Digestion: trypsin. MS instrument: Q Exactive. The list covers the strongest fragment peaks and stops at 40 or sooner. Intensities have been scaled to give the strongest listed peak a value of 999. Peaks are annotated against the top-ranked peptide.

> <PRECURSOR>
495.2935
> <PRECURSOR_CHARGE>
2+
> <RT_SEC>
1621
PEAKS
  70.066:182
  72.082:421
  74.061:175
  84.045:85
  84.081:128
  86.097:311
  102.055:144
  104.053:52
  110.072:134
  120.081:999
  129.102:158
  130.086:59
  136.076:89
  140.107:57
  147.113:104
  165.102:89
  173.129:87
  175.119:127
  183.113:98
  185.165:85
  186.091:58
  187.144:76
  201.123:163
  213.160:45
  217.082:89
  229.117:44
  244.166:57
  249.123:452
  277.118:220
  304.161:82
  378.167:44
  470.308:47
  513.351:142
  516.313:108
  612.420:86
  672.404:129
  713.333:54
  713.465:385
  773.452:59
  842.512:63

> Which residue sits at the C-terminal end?
The residue is lysine (K).

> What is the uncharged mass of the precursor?
988.572 Da, where the mass equals 2 times (m/z − 1.00728).

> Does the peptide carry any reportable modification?
No, none to report.

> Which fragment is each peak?
147.113 is y1 +K, 244.166 is y2 +P, 513.351 is y4 +LR, 612.420 is y5 +V, 713.465 is y6 +T, 842.512 is y7 +E, 277.118 is b2 +FE, 378.167 is b3 +T, 129.102 is y1-H2O, 130.086 is y1-NH3, 249.123 is a2, 173.129 is TV-CO internal, 183.113 is TV-H2O internal, 185.165 is VL-CO internal, 201.123 is TV internal, 213.160 is VL internal, 470.308 is TVLR internal, 70.066 is P immonium, 72.082 is V immonium, 74.061 is T immonium, 84.045 is E-H2O immonium, 84.081 is K-NH3 immonium, 86.097 is L/I immonium, 102.055 is E immonium, 120.081 is F immonium

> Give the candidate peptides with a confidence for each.
FETVLRPK [99%]

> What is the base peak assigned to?
You are looking at F immonium at m/z 120.081, which corresponds to the immonium ion of phenylalanine.

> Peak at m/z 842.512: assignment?
At m/z 842.512 the ion is y7, which denotes the last 7 residues (ETVLRPK), charge 1+.